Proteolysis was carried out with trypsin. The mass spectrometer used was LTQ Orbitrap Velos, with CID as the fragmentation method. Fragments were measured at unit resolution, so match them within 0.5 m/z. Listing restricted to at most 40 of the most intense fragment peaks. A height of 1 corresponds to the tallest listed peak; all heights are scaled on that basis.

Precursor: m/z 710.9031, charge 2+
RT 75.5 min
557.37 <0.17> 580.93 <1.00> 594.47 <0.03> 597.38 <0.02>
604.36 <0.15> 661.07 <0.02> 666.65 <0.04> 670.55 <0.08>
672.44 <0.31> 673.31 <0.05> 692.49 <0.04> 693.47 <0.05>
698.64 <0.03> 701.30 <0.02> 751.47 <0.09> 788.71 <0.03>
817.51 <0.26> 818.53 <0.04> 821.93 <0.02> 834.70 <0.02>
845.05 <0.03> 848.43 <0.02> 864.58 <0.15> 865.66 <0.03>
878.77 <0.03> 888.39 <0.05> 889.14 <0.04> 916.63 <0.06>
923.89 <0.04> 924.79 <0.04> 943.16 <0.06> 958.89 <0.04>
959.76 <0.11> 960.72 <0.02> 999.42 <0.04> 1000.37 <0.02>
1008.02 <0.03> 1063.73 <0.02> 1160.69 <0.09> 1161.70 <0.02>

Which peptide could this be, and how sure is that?
FLPFVFLPDGIR
Assignment confidence: 99%
Also possible: none

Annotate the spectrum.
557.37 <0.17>[y5] 580.93 <1.00>[y10^2] 594.47 <0.03>[none] 597.38 <0.02>[none]
604.36 <0.15>[b5] 661.07 <0.02>[none] 666.65 <0.04>[none] 670.55 <0.08>[y6]
672.44 <0.31>[none] 673.31 <0.05>[none] 692.49 <0.04>[none] 693.47 <0.05>[none]
698.64 <0.03>[none] 701.30 <0.02>[none] 751.47 <0.09>[b6] 788.71 <0.03>[none]
817.51 <0.26>[y7] 818.53 <0.04>[y7 13C] 821.93 <0.02>[none] 834.70 <0.02>[none]
845.05 <0.03>[none] 848.43 <0.02>[none] 864.58 <0.15>[b7] 865.66 <0.03>[b7 13C]
878.77 <0.03>[none] 888.39 <0.05>[none] 889.14 <0.04>[none] 916.63 <0.06>[y8]
923.89 <0.04>[none] 924.79 <0.04>[none] 943.16 <0.06>[none] 958.89 <0.04>[none]
959.76 <0.11>[none] 960.72 <0.02>[none] 999.42 <0.04>[none] 1000.37 <0.02>[none]
1008.02 <0.03>[none] 1063.73 <0.02>[y9] 1160.69 <0.09>[y10] 1161.70 <0.02>[y10 13C]

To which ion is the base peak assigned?
m/z 580.93 is assigned as y10^2, that is, the last 10 residues (PFVFLPDGIR), charge 2+.

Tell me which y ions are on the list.
y5, y6, y7, y8, y9 and y10.

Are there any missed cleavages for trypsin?
No, none.